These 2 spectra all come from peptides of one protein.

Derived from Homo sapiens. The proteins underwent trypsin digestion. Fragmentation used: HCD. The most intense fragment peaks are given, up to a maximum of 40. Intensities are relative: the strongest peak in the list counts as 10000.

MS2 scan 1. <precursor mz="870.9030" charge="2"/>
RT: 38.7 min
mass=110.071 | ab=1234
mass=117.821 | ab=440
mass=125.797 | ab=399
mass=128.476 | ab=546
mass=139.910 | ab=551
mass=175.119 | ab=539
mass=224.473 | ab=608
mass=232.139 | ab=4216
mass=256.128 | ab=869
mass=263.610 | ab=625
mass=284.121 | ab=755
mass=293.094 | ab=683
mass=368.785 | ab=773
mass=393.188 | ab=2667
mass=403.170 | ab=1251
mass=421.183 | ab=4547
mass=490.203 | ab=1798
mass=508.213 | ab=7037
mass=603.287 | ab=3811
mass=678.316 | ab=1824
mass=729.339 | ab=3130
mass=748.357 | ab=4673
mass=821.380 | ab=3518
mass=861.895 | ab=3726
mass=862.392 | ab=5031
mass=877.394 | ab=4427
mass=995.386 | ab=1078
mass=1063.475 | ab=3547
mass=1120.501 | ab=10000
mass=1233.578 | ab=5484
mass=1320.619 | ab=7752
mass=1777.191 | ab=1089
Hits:
1. [Acetyl]-GPSHSLGWEGGTTAEGR	0.99
Fragment annotation:
mass=110.071 | ab=1234 | ann=imm H
mass=117.821 | ab=440 | ann=n/a
mass=125.797 | ab=399 | ann=n/a
mass=128.476 | ab=546 | ann=n/a
mass=139.910 | ab=551 | ann=n/a
mass=175.119 | ab=539 | ann=y1
mass=224.473 | ab=608 | ann=n/a
mass=232.139 | ab=4216 | ann=y2
mass=256.128 | ab=869 | ann=a3
mass=263.610 | ab=625 | ann=n/a
mass=284.121 | ab=755 | ann=b3
mass=293.094 | ab=683 | ann=n/a
mass=368.785 | ab=773 | ann=n/a
mass=393.188 | ab=2667 | ann=a4
mass=403.170 | ab=1251 | ann=b4-H2O
mass=421.183 | ab=4547 | ann=b4
mass=490.203 | ab=1798 | ann=b5-H2O
mass=508.213 | ab=7037 | ann=b5
mass=603.287 | ab=3811 | ann=b6-H2O
mass=678.316 | ab=1824 | ann=b7
mass=729.339 | ab=3130 | ann=y14^2
mass=748.357 | ab=4673 | ann=y8
mass=821.380 | ab=3518 | ann=y16^2
mass=861.895 | ab=3726 | ann=precursor-H2O^2
mass=862.392 | ab=5031 | ann=precursor-NH3^2
mass=877.394 | ab=4427 | ann=y9
mass=995.386 | ab=1078 | ann=n/a
mass=1063.475 | ab=3547 | ann=y10
mass=1120.501 | ab=10000 | ann=y11
mass=1233.578 | ab=5484 | ann=y12
mass=1320.619 | ab=7752 | ann=y13
mass=1777.191 | ab=1089 | ann=n/a

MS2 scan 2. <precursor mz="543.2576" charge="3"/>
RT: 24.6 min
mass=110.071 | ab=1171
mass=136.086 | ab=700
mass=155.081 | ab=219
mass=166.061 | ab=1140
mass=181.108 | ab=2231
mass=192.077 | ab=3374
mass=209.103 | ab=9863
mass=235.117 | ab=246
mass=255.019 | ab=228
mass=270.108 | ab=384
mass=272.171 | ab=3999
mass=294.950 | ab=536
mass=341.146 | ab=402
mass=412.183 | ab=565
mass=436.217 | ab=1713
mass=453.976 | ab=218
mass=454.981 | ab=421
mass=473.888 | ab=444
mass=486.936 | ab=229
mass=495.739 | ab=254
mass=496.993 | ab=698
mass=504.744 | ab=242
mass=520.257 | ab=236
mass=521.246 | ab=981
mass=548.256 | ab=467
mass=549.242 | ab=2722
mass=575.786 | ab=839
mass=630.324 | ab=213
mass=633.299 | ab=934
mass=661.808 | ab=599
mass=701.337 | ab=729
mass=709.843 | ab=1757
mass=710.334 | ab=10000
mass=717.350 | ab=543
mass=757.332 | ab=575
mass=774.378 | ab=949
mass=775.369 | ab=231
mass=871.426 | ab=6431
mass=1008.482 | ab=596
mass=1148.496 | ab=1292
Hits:
1. AHPGN[Deamidated]AAHPGSGATEPR	0.99
Fragment annotation:
mass=110.071 | ab=1171 | ann=imm H
mass=136.086 | ab=700 | ann=n/a
mass=155.081 | ab=219 | ann=internal PG
mass=166.061 | ab=1140 | ann=n/a
mass=181.108 | ab=2231 | ann=a2
mass=192.077 | ab=3374 | ann=n/a
mass=209.103 | ab=9863 | ann=b2
mass=235.117 | ab=246 | ann=internal HP
mass=255.019 | ab=228 | ann=n/a
mass=270.108 | ab=384 | ann=internal PGN[Deamidated]
mass=272.171 | ab=3999 | ann=y2
mass=294.950 | ab=536 | ann=n/a
mass=341.146 | ab=402 | ann=internal PGN[Deamidated]A
mass=412.183 | ab=565 | ann=internal PGN[Deamidated]AA
mass=436.217 | ab=1713 | ann=y9^2
mass=453.976 | ab=218 | ann=n/a
mass=454.981 | ab=421 | ann=n/a
mass=473.888 | ab=444 | ann=n/a
mass=486.936 | ab=229 | ann=n/a
mass=495.739 | ab=254 | ann=y10-H2O^2
mass=496.993 | ab=698 | ann=n/a
mass=504.744 | ab=242 | ann=y10^2
mass=520.257 | ab=236 | ann=n/a
mass=521.246 | ab=981 | ann=a6
mass=548.256 | ab=467 | ann=n/a
mass=549.242 | ab=2722 | ann=b6
mass=575.786 | ab=839 | ann=y12^2
mass=630.324 | ab=213 | ann=y6
mass=633.299 | ab=934 | ann=y13^2
mass=661.808 | ab=599 | ann=y14^2
mass=701.337 | ab=729 | ann=y15-H2O^2
mass=709.843 | ab=1757 | ann=n/a
mass=710.334 | ab=10000 | ann=y15^2
mass=717.350 | ab=543 | ann=y7
mass=757.332 | ab=575 | ann=b8
mass=774.378 | ab=949 | ann=y8
mass=775.369 | ab=231 | ann=n/a
mass=871.426 | ab=6431 | ann=y9
mass=1008.482 | ab=596 | ann=y10
mass=1148.496 | ab=1292 | ann=n/a

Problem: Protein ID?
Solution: Coiled-coil domain-containing protein 107 (CCDC107, Q8WV48).

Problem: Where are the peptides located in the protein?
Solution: AHPGNAAHPGSGATEPR (33-49), GPSHSLGWEGGTTAEGR (260-276).

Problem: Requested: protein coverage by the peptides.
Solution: Of the 283 residues in the protein, the peptides cover 34, or 12%.